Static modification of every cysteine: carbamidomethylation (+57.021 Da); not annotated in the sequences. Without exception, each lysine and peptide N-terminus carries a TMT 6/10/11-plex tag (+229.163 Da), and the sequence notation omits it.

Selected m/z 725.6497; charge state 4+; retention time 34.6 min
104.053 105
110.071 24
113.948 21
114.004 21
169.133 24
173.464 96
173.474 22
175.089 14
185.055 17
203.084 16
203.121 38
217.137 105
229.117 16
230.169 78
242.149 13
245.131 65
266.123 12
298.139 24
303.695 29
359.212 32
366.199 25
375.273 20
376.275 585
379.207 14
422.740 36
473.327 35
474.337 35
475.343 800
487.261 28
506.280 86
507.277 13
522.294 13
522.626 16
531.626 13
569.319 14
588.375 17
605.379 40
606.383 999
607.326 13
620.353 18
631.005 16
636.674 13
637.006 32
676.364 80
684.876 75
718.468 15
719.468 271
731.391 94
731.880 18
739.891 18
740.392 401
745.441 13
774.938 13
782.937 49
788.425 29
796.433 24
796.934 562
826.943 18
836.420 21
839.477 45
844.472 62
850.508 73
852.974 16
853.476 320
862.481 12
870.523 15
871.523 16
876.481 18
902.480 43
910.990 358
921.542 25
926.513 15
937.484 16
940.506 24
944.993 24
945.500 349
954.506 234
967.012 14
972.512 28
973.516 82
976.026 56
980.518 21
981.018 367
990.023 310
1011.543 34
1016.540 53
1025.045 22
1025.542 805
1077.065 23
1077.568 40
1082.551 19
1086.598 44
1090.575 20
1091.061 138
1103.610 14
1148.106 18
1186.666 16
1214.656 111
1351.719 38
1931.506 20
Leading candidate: EFPQLELQHQLIDSAAMIMVK
Match confidence: 99%
Modifications: only the fixed ones
Molecular formula: C125[13C]8H217N29[15N]2O36S2
Mass error: -1.9 ppm
Explained intensity: 85%
Protein match: 3-isopropylmalate dehydrogenase (CTHT_0023800, G0S522)
Residues: 1001-1021
Measured neutral mass: 2898.570 Da
Stretches of unproven order: P3-Q4
Fragment ions:
376.275: y1
475.343: y2
606.383: y3
303.695: y3++
719.468: y4
850.508: y5
921.542: y6
774.938: y12++
359.212: b1
506.280: b2
731.391: b4
844.472: b5
973.516: b6
1086.598: b7
1214.656: b8
1351.719: b9
676.364: b9++
740.392: b10++
796.934: b11++
853.476: b12++
910.990: b13++
954.506: b14++
990.023: b15++
1025.542: b16++
1091.061: b17++
588.375: y3-H2O
731.880: b10-NH3++
788.425: b11-NH3++
902.480: b13-NH3++
945.500: b14-H2O++
981.018: b15-H2O++
1016.540: b16-H2O++
1082.551: b17-NH3++
1186.666: a8
175.089: internal-AM-CO
203.084: internal-AM
217.137: internal-MI-CO
229.117: internal-ID
242.149: internal-QL
245.131: internal-MI
266.123: internal-QH
379.207: internal-LQH
104.053: imm M
110.071: imm H
230.169: intact tag

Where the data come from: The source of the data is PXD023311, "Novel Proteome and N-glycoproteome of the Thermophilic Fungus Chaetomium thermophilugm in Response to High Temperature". Derived from Thermochaetoides thermophila. Sample details: strain: CGMCC 3.17990; material: mycelium; medium: CCM medium; time: 3 days growth; temperature: 30, 50 and 55 °C mixed in one TMT set; fraction: 13. Protease used: trypsin. Spectra were acquired by HCD fragmentation; the instrument was Q Exactive Plus.